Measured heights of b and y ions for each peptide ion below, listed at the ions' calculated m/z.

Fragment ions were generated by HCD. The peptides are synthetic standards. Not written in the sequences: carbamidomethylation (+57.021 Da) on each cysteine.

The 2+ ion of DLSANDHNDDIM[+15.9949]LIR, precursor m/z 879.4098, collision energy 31
175.119|0.511 "y1"
229.118|0.387 "b2"
288.203|0.159 "y2"
316.150|0.279 "b3"
387.187|0.071 "b4"
401.287|0.154 "y3"
501.230|0.041 "b5"
548.323|0.142 "y4"
571.785|0.426 "y9 2+"
616.257|0.085 "b6"
629.298|0.180 "y10 2+"
661.407|0.391 "y5"
686.320|0.496 "y11 2+"
721.838|0.508 "y12 2+"
753.316|0.276 "b7"
765.354|1.000 "y13 2+"
776.433|0.196 "y6"
821.896|0.457 "y14 2+"
867.359|0.155 "b8"
891.460|0.188 "y7"
982.386|0.194 "b9"
1005.503|0.535 "y8"
1097.413|0.426 "b10"
1142.562|0.349 "y9"
1210.497|0.145 "b11"
1257.589|0.218 "y10"
1357.532|0.040 "b12"
1371.632|0.158 "y11"
1442.669|0.066 "y12"
1470.617|0.066 "b13"
1529.701|0.033 "y13"
1583.701|0.073 "b14"

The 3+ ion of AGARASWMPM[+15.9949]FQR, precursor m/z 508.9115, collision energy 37
129.066|0.034 "b2"
175.119|0.374 "y1"
200.103|0.015 "b3"
303.178|0.070 "y2"
347.671|0.384 "y5 2+"
356.204|0.138 "b4"
416.200|0.030 "b8 2+"
427.241|0.095 "b5"
450.246|0.417 "y3"
514.273|0.318 "b6"
597.281|0.200 "y4"
694.334|0.749 "y5"
700.353|1.000 "b7"
727.345|0.023 "y12 2+"
831.393|0.277 "b8"

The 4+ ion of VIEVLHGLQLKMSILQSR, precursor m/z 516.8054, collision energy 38
175.119|0.513 "y1"
213.160|0.219 "b2"
262.151|0.140 "y2"
342.202|0.113 "b3"
390.210|0.220 "y3"
481.776|0.052 "y8 2+"
503.294|0.408 "y4"
504.289|0.240 "y13 3+"
616.378|0.187 "y5"
687.400|0.193 "y12 2+"
703.410|0.895 "y6"
748.435|0.042 "b7"
755.930|0.310 "y13 2+"
812.472|0.049 "y14 2+"
834.450|1.000 "y7"
962.545|0.269 "y8"
1075.629|0.129 "y9"
1203.688|0.036 "y10"
1373.793|0.048 "y12"

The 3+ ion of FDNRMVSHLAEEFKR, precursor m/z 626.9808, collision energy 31
175.119|0.232 "y1"
263.103|0.022 "b2"
303.214|0.024 "y2"
354.687|0.015 "y5 2+"
382.181|0.007 "b6 2+"
390.206|0.022 "y6 2+"
425.697|0.013 "b7 2+"
446.748|0.116 "y7 2+"
450.282|0.099 "y3"
494.227|0.640 "b8 2+"
515.277|0.122 "y8 2+"
533.247|0.026 "b4"
550.769|0.329 "b9 2+"
558.793|0.058 "y9 2+"
579.325|0.159 "y4"
586.287|0.162 "b10 2+"
608.328|0.020 "y10 2+"
650.809|0.074 "b11 2+"
664.287|0.036 "b5"
673.848|0.016 "y11 2+"
708.367|0.328 "y5"
715.330|0.067 "b12 2+"
763.356|0.119 "b6"
779.405|1.000 "y6"
788.864|0.018 "b13 2+"
808.920|0.029 "y13 2+"
850.388|0.289 "b7"
852.912|0.023 "b14 2+"
866.433|0.026 "y14 2+"
892.489|0.384 "y7"
987.447|0.149 "b8"
1029.548|0.023 "y8"
1116.580|0.019 "y9"

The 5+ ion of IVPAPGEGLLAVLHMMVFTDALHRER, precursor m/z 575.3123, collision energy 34
175.119|0.235 "y1"
213.160|0.568 "b2"
299.164|0.056 "y4 2+"
381.250|0.060 "b4"
391.225|0.438 "y6 2+"
499.262|0.078 "y8 2+"
548.270|0.642 "y13 3+"
572.797|0.189 "y9 2+"
585.964|0.322 "y14 3+"
618.987|0.294 "y15 3+"
622.331|0.451 "y10 2+"
642.666|0.859 "y16 3+"
680.361|0.575 "y17 3+"
687.851|0.494 "y11 2+"
721.388|0.185 "b8"
737.063|0.119 "y19 3+"
753.371|1.000 "y12 2+"
781.443|0.089 "y6"
799.084|0.093 "y21 3+"
821.901|0.757 "y13 2+"
831.435|0.303 "y22 3+"
834.472|0.081 "b9"
878.443|0.421 "y14 2+"
927.977|0.176 "y15 2+"
963.495|0.275 "y16 2+"
1020.037|0.138 "y17 2+"

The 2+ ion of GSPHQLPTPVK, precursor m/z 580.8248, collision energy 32
145.061|0.032 "b2"
147.113|0.335 "y1"
242.114|0.012 "b3"
246.181|0.051 "y2"
343.234|0.479 "y3"
359.188|0.024 "b7 2+"
379.172|0.109 "b4"
409.711|0.031 "b8 2+"
444.282|0.046 "y4"
458.238|0.055 "b9 2+"
460.272|0.342 "y8 2+"
507.231|0.150 "b5"
507.772|0.007 "b10 2+"
508.798|1.000 "y9 2+"
541.334|0.305 "y5"
552.314|0.028 "y10 2+"
620.315|0.247 "b6"
654.419|0.238 "y6"
717.368|0.019 "b7"
782.477|0.251 "y7"
818.416|0.123 "b8"
915.468|0.004 "b9"
919.536|0.179 "y8"
1014.537|0.061 "b10"
1016.589|0.053 "y9"

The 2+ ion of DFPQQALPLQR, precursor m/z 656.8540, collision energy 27
175.119|0.019 "y1"
263.103|0.025 "b2"
303.178|0.010 "y2"
360.155|0.006 "b3"
413.251|0.004 "y7 2+"
416.262|0.005 "y3"
477.280|0.019 "y8 2+"
488.214|0.008 "b4"
513.314|0.335 "y4"
525.806|1.000 "y9 2+"
599.341|0.015 "y10 2+"
616.273|0.013 "b5"
626.398|0.111 "y5"
687.310|0.031 "b6"
697.436|0.150 "y6"
800.394|0.026 "b7"
825.494|0.189 "y7"
953.553|0.044 "y8"
1010.531|0.001 "b9"
1050.605|0.072 "y9"
1138.589|0.002 "b10"

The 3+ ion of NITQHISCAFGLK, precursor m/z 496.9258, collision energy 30
147.113|0.256 "y1"
228.134|0.151 "b2"
232.647|0.018 "y4 2+"
260.197|0.082 "y2"
268.166|0.027 "y5 2+"
317.218|0.191 "y3"
464.287|0.253 "y4"
516.768|0.891 "y9 2+"
535.324|0.184 "y5"
580.798|0.065 "y10 2+"
631.322|1.000 "y11 2+"
687.864|0.181 "y12 2+"
695.354|0.220 "y6"
782.387|0.929 "y7"
895.471|0.482 "y8"
1032.530|0.495 "y9"

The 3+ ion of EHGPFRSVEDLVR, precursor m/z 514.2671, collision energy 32
175.119|0.072 "y1"
267.109|0.130 "b2"
274.187|0.009 "y2"
324.130|0.022 "b3"
387.271|0.093 "y3"
455.730|0.005 "b8 2+"
487.275|0.019 "y8 2+"
520.251|0.002 "b9 2+"
560.809|0.015 "y9 2+"
577.765|0.013 "b10 2+"
609.336|0.238 "y10 2+"
631.341|0.064 "y5"
637.846|1.000 "y11 2+"
706.376|0.015 "y12 2+"
730.409|0.015 "y6"
817.441|0.032 "y7"

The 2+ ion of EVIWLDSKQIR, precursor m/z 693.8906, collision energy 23
175.119|0.143 "y1"
229.118|0.313 "b2"
288.203|0.070 "y2"
342.202|0.340 "b3"
416.262|0.067 "y3"
523.293|0.658 "y8 2+"
528.282|0.315 "b4"
579.835|1.000 "y9 2+"
629.369|0.147 "y10 2+"
631.389|0.123 "y5"
641.366|0.127 "b5"
746.416|0.583 "y6"
756.393|0.074 "b6"
859.500|0.589 "y7"
1045.579|0.648 "y8"
1158.663|0.144 "y9"
1212.662|0.094 "b10"

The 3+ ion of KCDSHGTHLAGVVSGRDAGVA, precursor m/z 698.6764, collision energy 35
404.160|0.086 "b3"
462.193|1.000 "b8 2+"
518.735|0.439 "b9 2+"
554.254|0.307 "b10 2+"
582.764|0.410 "b11 2+"
628.251|0.122 "b5"
632.299|0.194 "b12 2+"
645.331|0.219 "y7"
654.855|0.086 "y14 2+"
732.363|0.600 "y8"
786.320|0.192 "b7"
802.419|0.093 "y17 2+"
831.432|0.784 "y9"
845.935|0.112 "y18 2+"
903.448|0.093 "y19 2+"
923.379|0.157 "b8"
930.500|0.158 "y10"
953.453|0.102 "b19 2+"
983.463|0.208 "y20 2+"
987.522|0.936 "y11"
1058.559|0.967 "y12"
1171.643|0.201 "y13"